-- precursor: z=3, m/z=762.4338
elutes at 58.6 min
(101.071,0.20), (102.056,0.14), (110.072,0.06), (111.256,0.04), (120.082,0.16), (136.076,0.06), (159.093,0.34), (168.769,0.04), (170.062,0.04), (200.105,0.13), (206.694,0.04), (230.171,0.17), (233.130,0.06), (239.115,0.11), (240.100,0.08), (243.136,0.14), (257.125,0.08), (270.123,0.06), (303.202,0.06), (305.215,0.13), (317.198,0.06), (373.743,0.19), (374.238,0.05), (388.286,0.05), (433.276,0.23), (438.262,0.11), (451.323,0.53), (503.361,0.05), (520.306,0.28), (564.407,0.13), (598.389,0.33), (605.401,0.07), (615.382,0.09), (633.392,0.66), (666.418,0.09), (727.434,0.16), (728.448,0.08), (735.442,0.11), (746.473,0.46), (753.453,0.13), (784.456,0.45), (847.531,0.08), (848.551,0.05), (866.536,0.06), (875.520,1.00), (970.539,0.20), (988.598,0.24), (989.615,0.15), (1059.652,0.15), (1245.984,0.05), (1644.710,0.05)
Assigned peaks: 451.323 -> y_1 +K(tmtpro); 598.389 -> y_2 +F; 727.434 -> y_3 +E; 784.456 -> y_4 +G; 970.539 -> y_5 +W; 433.276 -> b_1 +(tmtpro)-Q; 520.306 -> b_2 +S; 633.392 -> b_3 +I; 746.473 -> b_4 +L; 875.520 -> b_5 +E; 988.598 -> b_6 +L; 1059.652 -> b_7 +A; 615.382 -> b_3-H2O; 605.401 -> a_3; 200.105 -> int. AQ; 243.136 -> int. LE; 257.125 -> int. QQ; 101.071 -> imm Q; 102.056 -> imm E; 120.082 -> imm F; 159.093 -> imm W; 305.215 -> intact tag
Call: (tmtpro)-QSILELAQQWGEFK(tmtpro)
Posterior probability: 99%
Modifications: a TMTpro tag on the N-terminus and a TMTpro tag on K14; Precursor error: +3.6 ppm; Bonds covered: 12 of 13; Species: Mus musculus; Stretches of unproven order: none

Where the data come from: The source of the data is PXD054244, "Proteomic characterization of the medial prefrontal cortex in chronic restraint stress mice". Species sampled: Mus musculus. The peptides result from digestion with trypsin. Which instrument? Orbitrap Fusion Lumos.